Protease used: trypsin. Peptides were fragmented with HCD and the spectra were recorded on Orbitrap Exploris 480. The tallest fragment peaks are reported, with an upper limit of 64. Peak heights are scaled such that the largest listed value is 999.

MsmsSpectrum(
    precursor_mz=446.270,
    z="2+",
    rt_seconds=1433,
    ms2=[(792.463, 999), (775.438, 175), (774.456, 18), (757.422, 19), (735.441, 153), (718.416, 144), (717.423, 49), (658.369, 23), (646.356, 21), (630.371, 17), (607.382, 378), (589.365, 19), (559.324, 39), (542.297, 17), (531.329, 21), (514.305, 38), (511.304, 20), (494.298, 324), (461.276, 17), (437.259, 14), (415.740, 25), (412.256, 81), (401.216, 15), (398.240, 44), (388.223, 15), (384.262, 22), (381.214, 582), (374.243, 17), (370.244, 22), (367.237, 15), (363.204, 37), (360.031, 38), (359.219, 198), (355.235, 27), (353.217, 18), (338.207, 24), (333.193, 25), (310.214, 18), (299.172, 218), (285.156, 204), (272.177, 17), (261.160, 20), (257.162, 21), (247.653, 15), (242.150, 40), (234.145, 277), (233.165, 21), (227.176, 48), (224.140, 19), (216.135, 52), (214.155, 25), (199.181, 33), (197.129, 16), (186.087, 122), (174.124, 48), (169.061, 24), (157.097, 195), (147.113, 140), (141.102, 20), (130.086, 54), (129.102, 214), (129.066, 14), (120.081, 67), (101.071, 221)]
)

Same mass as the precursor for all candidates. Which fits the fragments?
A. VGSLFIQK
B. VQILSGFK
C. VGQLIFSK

Candidate C. For the b and y ions, the match counts are 4 for A, 2 for B and 11 for C.

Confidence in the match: high
Annotation: 147.113 = y(1), 234.145 = y(2), 381.214 = y(3), 494.298 = y(4), 247.653 = y(4)++, 607.382 = y(5), 735.441 = y(6), 792.463 = y(7), 157.097 = b(2), 285.156 = b(3), 398.240 = b(4), 130.086 = y(1)-NH3, 216.135 = y(2)-H2O, 363.204 = y(3)-H2O, 718.416 = y(6)-NH3, 359.219 = y(6)-H2O++, 774.456 = y(7)-H2O, 775.438 = y(7)-NH3, 388.223 = y(7)-NH3++, 129.102 = a(2), 257.162 = a(3), 370.244 = a(4), 437.259 = precursor-H2O++, 186.087 = GQ internal, 199.181 = LI-CO internal, 214.155 = QL-CO internal, 227.176 = LI internal, 233.165 = IF-CO internal, 242.150 = QL internal, 261.160 = IF internal, 299.172 = GQL internal, 355.235 = QLI internal, 374.243 = LIF internal, 412.256 = GQLI internal, 461.276 = LIFS internal, 101.071 = imm. Q, 120.081 = imm. F